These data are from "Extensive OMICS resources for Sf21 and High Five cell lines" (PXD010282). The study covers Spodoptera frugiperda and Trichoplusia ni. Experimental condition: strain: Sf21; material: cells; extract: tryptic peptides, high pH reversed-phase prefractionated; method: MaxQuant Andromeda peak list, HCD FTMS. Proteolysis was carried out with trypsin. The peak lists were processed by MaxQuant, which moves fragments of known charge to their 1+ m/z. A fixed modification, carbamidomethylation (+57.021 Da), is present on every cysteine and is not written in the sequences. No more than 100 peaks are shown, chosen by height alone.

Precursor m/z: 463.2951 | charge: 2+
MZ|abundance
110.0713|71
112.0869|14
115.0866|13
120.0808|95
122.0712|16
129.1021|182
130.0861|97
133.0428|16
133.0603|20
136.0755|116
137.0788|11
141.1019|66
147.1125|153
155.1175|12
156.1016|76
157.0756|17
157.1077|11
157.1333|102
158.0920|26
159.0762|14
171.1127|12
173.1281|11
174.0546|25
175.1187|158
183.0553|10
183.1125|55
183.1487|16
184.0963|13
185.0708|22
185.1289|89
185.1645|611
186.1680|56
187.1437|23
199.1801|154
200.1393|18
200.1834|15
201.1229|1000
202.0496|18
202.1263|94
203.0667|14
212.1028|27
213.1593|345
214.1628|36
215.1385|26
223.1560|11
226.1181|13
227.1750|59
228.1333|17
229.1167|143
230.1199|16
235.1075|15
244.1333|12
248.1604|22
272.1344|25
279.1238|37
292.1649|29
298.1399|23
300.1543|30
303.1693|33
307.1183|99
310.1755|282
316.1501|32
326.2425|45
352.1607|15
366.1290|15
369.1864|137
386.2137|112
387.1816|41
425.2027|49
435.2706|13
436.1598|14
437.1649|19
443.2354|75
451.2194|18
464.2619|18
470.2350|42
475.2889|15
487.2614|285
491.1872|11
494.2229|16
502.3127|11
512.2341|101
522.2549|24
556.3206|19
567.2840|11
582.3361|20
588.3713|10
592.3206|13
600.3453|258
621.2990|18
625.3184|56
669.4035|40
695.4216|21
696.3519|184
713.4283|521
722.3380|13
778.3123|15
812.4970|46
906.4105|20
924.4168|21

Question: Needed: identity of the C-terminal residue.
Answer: Arginine, R.

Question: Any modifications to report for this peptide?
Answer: Negative.

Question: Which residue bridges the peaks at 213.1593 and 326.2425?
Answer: A gap of 113.0832 fits leucine or isoleucine (L/I), residue mass 113.0841.

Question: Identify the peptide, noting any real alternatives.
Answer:
* LVLITPNR (prob. 99%)

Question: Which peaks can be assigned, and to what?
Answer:
185.16,a2
713.43,y6
213.16,b2
487.26,y4
600.35,y5
175.12,y1
369.19,y3-NH3
386.21,y3
186.17,a2 M+1
812.50,y7
326.24,b3
470.24,y4-NH3
214.16,b2 M+1
292.16,y5-NH3++
158.09,y1-NH3
272.13,y2-NH3
695.42,y6-H2O
582.34,y5-H2O
112.09,immonium R-NH3
244.13,y4++
157.11,y1-H2O

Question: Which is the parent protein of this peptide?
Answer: SFRICE_021592 (SFRICE_021592, A0A2H1VEV3, Spodoptera frugiperda), residues 475 to 482; it is shared, with other genes numbering 1.

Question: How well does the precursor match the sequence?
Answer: Computed m/z 463.2951, giving 0.0 ppm error.